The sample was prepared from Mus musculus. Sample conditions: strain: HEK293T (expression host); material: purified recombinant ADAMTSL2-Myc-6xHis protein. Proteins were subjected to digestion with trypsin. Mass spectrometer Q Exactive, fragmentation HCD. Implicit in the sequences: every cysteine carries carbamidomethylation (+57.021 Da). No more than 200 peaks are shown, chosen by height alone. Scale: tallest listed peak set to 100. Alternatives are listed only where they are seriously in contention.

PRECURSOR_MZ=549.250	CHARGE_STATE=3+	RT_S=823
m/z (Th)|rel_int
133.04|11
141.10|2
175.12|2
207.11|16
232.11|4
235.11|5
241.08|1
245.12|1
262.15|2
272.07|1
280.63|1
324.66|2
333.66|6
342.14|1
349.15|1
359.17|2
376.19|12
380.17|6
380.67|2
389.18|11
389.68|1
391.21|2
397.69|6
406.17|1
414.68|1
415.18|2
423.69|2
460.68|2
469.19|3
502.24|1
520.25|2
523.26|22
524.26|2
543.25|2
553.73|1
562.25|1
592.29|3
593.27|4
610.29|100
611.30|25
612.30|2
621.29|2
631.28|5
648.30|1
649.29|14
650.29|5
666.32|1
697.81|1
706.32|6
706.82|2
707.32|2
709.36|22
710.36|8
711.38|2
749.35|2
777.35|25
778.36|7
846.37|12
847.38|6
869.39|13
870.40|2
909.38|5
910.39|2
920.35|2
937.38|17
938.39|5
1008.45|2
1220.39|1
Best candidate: SFREEQCVSFNSR
Est. probability: 99%
Formula: C68H104N22O24S; Calculated monoisotopic mass: 1644.7315 Da; Intensity explained: 87%; Observed mass: 1644.728 Da; Stretches of unproven order: S1-F2
Explained peaks:
m/z 133.04: C(cam) immonium
m/z 175.12: y1
m/z 207.11: a2
m/z 235.11: b2
m/z 245.12: y2-NH3
m/z 262.15: y2
m/z 349.15: internal-SFN
m/z 359.17: y3-NH3
m/z 376.19: y3
m/z 380.17: b6-H2O 2+
m/z 380.67: b6-NH3 2+
m/z 389.18: b6 2+
m/z 389.68: b6 2+ M+1
m/z 391.21: b3
m/z 460.68: b7-NH3 2+
m/z 469.19: b7 2+
m/z 502.24: b4-H2O
m/z 520.25: b4
m/z 523.26: y4
m/z 524.26: y4 M+1
m/z 543.25: p-H2O 3+
m/z 553.73: b9-NH3 2+
m/z 562.25: b9 2+
m/z 592.29: y5-H2O
m/z 593.27: y5-NH3
m/z 610.29: y5
m/z 611.30: y5 M+1
m/z 612.30: y5 M+2
m/z 621.29: a5
m/z 631.28: b5-H2O
m/z 649.29: b5
m/z 650.29: b5 M+1
m/z 697.81: y11-NH3 2+
m/z 706.32: y11 2+
m/z 706.82: y11 2+ M+1
m/z 707.32: y11 2+ M+2
m/z 709.36: y6
m/z 710.36: y6 M+1
m/z 749.35: a6
m/z 777.35: b6
m/z 778.36: b6 M+1
m/z 869.39: y7
m/z 870.40: y7 M+1
m/z 909.38: a7
m/z 910.39: a7 M+1
m/z 920.35: b7-NH3
m/z 937.38: b7
m/z 938.39: b7 M+1